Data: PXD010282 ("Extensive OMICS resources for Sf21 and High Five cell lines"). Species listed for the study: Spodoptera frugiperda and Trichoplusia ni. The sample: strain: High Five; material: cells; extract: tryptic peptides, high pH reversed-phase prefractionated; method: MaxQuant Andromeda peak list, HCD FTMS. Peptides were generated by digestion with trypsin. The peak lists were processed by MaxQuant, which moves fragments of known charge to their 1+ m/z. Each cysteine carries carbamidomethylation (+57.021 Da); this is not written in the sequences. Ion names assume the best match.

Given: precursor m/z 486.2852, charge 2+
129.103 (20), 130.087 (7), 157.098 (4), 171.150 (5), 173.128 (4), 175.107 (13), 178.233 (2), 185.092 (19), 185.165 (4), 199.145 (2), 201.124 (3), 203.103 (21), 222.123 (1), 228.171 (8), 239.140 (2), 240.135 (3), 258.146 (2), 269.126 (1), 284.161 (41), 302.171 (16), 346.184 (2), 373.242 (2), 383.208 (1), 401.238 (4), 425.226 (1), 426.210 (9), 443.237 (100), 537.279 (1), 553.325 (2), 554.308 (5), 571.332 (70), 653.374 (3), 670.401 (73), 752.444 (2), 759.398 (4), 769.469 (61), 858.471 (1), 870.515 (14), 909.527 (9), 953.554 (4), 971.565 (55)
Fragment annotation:
171.150 → internal VV-CO
173.128 → internal TV-CO
175.107 → a2
185.092 → b2-H2O
199.145 → internal VV
201.124 → internal TV
203.103 → b2
222.123 → y4^2+
228.171 → internal VK
269.126 → internal PGN
284.161 → b3-H2O
302.171 → b3
346.184 → y3
401.238 → b4
425.226 → y4-H2O
426.210 → y4-NH3
443.237 → y4
554.308 → y5-NH3
571.332 → y5
653.374 → y6-NH3
670.401 → y6
752.444 → y7-NH3
769.469 → y7
870.515 → y8
971.565 → parent
Rank 1: TTVVKPGNR (prob. 99%)
Monoisotopic mass: 970.5560 Da
Matched intensity: 88%
Cleavages seen: 6 of 8
From protein: Pyruvate kinase (LOC113500423, A0A7E5W8P4)
Position in protein: 170-178
Taxon: Trichoplusia ni
Precursor neutral mass: 970.556 Da
Termini: one end was not made by the enzyme
Residues whose order the peaks leave open: G7-R9